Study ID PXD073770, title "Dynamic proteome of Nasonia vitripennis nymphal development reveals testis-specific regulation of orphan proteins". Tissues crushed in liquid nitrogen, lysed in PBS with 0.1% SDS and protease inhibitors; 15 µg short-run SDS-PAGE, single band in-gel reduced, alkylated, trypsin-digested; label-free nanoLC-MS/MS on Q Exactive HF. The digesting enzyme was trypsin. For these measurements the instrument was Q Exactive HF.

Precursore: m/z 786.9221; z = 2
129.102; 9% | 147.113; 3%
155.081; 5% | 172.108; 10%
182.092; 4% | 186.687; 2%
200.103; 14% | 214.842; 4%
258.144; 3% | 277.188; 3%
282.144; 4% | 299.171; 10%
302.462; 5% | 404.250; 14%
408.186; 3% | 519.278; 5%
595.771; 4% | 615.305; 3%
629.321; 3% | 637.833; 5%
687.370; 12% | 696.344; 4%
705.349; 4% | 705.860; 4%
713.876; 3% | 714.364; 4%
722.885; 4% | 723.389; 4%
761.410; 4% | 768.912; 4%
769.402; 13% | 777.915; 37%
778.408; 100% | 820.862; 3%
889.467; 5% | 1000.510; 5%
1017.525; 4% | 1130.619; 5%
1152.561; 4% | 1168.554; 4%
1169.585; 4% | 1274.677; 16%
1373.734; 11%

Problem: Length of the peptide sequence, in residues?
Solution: Its length is 14 residues.

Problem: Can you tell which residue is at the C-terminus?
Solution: It is lysine (K).

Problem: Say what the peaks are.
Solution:
* 147.113 = y1
* 404.250 = y3
* 519.278 = y4
* 761.410 = y6
* 889.467 = y7
* 1017.525 = y8
* 1130.619 = y9
* 1274.677 = y11
* 637.833 = y11^2+
* 1373.734 = y12
* 687.370 = y12^2+
* 722.885 = y13^2+
* 200.103 = b2
* 299.171 = b3
* 1169.585 = b11
* 713.876 = b13^2+
* 129.102 = y1-H2O
* 258.144 = y2-H2O
* 1000.510 = y8-NH3
* 629.321 = y11-NH3^2+
* 182.092 = b2-H2O
* 282.144 = b3-NH3
* 1152.561 = b11-NH3
* 705.349 = b13-NH3^2+
* 172.108 = a2
* 777.915 = p-H2O^2+
* 778.408 = p-NH3^2+
* 723.389 = y13^2+ iso1

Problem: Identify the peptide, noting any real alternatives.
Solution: QAVGSLQQNKDKEK [99%]

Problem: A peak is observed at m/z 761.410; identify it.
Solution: Peak m/z 761.410 -> y6: the last 6 residues (NKDKEK), charge 1+.

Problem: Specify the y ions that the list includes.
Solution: y1, y3, y4, y6, y7, y8, y9, y11, y12 and y13.